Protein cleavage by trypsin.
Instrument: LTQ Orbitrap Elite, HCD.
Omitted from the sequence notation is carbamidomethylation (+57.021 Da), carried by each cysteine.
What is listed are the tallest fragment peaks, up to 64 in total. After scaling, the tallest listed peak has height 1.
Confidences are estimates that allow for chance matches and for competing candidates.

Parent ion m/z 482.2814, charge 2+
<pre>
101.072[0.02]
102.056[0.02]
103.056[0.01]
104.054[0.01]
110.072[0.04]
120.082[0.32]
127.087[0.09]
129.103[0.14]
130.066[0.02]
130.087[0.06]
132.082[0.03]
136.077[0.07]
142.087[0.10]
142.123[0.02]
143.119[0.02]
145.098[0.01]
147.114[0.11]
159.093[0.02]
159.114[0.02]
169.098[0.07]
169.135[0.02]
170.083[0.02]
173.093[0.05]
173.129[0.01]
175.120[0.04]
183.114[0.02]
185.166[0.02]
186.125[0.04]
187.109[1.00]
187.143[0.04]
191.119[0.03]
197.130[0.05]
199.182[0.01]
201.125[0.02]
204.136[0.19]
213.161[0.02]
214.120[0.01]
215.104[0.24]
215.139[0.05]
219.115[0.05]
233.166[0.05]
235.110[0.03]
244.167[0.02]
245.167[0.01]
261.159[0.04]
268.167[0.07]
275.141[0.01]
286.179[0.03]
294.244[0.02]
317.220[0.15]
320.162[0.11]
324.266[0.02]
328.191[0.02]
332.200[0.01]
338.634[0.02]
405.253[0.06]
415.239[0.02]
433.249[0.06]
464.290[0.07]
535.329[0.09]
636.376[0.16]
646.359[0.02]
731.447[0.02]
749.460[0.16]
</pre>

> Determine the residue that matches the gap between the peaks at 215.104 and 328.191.
Subtraction gives 113.087, which matches the residue mass of leucine or isoleucine (L/I) (113.084).

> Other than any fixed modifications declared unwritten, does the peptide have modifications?
No modifications to list.

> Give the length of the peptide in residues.
Number of residues: 9.

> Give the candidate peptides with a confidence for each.
DVLTAFLGK
Match probability: 99%

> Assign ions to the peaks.
147.114: y1; 204.136: y2; 317.220: y3; 464.290: y4; 535.329: y5; 268.167: y5 2+; 636.376: y6; 749.460: y7; 215.104: b2; 328.191: b3; 129.103: y1-H2O; 130.087: y1-NH3; 186.125: y2-H2O; 731.447: y7-H2O; 187.109: a2; 145.098: internal TA-CO; 173.093: internal TA; 185.166: internal VL-CO; 187.143: internal LT-CO; 191.119: internal AF-CO; 197.130: internal LT-H2O; 213.161: internal VL; 215.139: internal LT; 219.115: internal AF; 233.166: internal FL-CO; 261.159: internal FL; 286.179: internal LTA; 320.162: internal TAF; 332.200: internal AFL; 433.249: internal LTAF; 120.082: imm. F

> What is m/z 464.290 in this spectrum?
The annotation at m/z 464.290 is y4, which stands for the last 4 residues (FLGK), charge 1+.

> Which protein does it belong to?
Farnesyl pyrophosphate synthase (ERG20, A0A1D8PH78), residues 337 to 345.